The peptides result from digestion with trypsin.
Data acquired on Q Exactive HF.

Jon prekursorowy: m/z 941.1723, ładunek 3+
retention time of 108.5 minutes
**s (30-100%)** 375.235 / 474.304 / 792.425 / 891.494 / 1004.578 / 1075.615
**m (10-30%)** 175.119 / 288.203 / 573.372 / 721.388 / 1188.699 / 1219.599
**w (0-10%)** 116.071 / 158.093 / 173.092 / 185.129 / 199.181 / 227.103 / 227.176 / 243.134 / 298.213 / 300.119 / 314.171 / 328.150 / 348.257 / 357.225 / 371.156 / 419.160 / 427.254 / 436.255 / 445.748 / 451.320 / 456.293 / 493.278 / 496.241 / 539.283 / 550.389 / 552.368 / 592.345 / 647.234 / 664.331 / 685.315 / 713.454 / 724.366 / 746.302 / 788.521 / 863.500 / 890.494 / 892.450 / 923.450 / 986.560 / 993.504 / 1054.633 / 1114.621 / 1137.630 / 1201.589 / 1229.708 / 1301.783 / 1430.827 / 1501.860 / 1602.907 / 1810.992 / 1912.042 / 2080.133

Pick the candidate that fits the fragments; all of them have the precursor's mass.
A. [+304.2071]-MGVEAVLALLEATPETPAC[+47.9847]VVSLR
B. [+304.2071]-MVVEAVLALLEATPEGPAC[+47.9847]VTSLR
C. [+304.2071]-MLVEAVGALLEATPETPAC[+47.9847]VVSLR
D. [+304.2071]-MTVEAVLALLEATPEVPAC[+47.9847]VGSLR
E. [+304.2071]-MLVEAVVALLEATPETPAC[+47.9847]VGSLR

A

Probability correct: 0.90
Peak annotations: y1 (175.119) | y2 (288.203) | y3 (375.235) | y4 (474.304) | y5 (573.372) | y6 (724.366) | y8 (892.450) | y9 (993.504) | y11 (1219.599) | b1 (436.255) | b2 (493.278) | b3 (592.345) | b4 (721.388) | b5 (792.425) | b6 (891.494) | b7 (1004.578) | b8 (1075.615) | b9 (1188.699) | b10 (1301.783) | b11 (1430.827) | b12 (1501.860) | b13 (1602.907) | y1-NH3 (158.093) | y3-H2O (357.225) | y4-H2O (456.293) | y11-H2O (1201.589) | b7-H2O (986.560) | b15-H2O (1810.992) | b16-H2O (1912.042) | b18-H2O (2080.133) | a6 (863.500) | internal-AT (173.092) | internal-LA (185.129) | internal-LL-CO (199.181) | internal-PE (227.103) | internal-LL (227.176) | internal-LE (243.134) | internal-LAL (298.213) | internal-LEA (314.171) | internal-TPE (328.150) | internal-PAC[+47.9847]V (419.160) | internal-ALLE (427.254) | internal-PETPA (496.241) | internal-PETPAC[+47.9847] (647.234)